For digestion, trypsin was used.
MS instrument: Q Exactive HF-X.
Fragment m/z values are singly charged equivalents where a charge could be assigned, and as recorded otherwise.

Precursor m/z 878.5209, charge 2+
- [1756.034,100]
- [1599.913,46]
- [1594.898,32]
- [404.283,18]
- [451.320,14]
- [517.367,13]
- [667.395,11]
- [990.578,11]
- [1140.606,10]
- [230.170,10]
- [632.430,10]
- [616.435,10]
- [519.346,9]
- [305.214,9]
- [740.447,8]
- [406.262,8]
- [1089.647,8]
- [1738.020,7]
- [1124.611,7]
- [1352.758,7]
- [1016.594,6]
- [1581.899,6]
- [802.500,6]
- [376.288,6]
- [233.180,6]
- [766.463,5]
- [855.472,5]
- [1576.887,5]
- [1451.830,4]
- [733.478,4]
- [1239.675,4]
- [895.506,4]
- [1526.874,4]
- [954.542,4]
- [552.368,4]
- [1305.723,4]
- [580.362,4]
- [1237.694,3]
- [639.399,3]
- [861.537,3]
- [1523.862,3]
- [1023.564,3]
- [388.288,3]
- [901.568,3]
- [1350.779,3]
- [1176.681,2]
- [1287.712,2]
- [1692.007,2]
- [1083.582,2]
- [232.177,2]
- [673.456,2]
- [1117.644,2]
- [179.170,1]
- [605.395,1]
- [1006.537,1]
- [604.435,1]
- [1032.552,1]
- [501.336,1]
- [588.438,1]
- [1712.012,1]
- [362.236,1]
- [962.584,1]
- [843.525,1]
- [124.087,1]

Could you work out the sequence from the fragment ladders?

From precursor m/z 878.5209 and charge 2+, the neutral mass comes to 1755.027 Da.

From a start of water plus a proton (19.018), the y ions read from the C-terminal end:
y1 451.320: +432.302 = K(+304.21)
y2 552.368: +101.048 = T
y3 639.399: +87.031 = S
y4 740.447: +101.048 = T
y5 855.472: +115.025 = D
y6 954.542: +99.070 = V
y7 1083.582: +129.040 = E
y8 1140.606: +57.024 = G
y9 1239.675: +99.069 = V
y10 1352.758: +113.083 = L/I
Intact peptide (MH+) less the final y ion: 403.28 = V with the terminal +304.21

With a proton (1.007) as the starting point, the b ladder from the N-terminus reads:
b1 404.283: +403.276 = V with the terminal +304.21
b2 517.367: +113.084 = L/I
b3 616.435: +99.068 = V
b4 673.456: +57.021 = G
b5 802.500: +129.044 = E
b6 901.568: +99.068 = V
b7 1016.594: +115.026 = D
b8 1117.644: +101.050 = T
b10 1305.723: +188.079 = a gap that may be G + M, or S + T (this step gives no order)
How far from the last b ion to MH+ minus water? 432.30 = K(+304.21)

[TMTpro]-VLVGEVDTSTK[TMTpro], calculated mass 1755.028 Da, is the peptide that was matched. Note that the steps do not separate L from I.

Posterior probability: 99%
Assigned peaks: [(305.214, "intact tag"), (376.288, "a1"), (404.283, "b1"), (451.320, "y1"), (517.367, "b2"), (552.368, "y2"), (588.438, "a3"), (616.435, "b3"), (639.399, "y3"), (673.456, "b4"), (740.447, "y4"), (802.500, "b5"), (855.472, "y5"), (901.568, "b6"), (954.542, "y6"), (1016.594, "b7"), (1083.582, "y7"), (1117.644, "b8"), (1140.606, "y8"), (1239.675, "y9"), (1287.712, "b10-H2O"), (1305.723, "b10"), (1352.758, "y10"), (1756.034, "p")]
Further peaks fit a co-eluting peptide: [TMTpro]-TLLTQEVSEK[TMTpro] (2+), giving b2 519.346, y2 580.362, b3 632.430, y3 667.395, b4 733.478, y4 766.463, b5 861.537, y5 895.506, b6 990.578, y6 1023.564, b7 1089.647, y7 1124.611, b8 1176.681, y8 1237.694, y9 1350.779